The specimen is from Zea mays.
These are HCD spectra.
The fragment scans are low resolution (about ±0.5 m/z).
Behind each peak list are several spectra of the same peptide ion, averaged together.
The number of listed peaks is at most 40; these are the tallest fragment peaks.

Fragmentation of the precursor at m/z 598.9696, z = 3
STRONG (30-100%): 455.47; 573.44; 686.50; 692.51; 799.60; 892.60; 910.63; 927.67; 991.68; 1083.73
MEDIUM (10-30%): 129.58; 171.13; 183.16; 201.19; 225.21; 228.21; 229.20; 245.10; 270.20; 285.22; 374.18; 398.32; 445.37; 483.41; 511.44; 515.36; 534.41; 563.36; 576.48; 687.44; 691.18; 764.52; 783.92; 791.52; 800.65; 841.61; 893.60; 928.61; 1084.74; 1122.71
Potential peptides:
- LDADEEMVTVEFLRK (very high)
PTMs: none
Molecular formula: C78H127N19O27S
Monoisotopic mass: 1793.8870 Da
Matched intensity: 35%
Stretches of unproven order: A3-D4, F12-K15
Ions assigned: 201.19 a2 | 229.20 b2 | 285.22 y2-H2O | 398.32 y3-H2O | 563.36 y4 | 691.18 y11²⁺ | 692.51 y5 | 783.92 y13²⁺ | 791.52 y6 | 841.61 y14²⁺ | 892.60 y7 | 893.60 y7 iso1 | 991.68 y8 | 1122.71 y9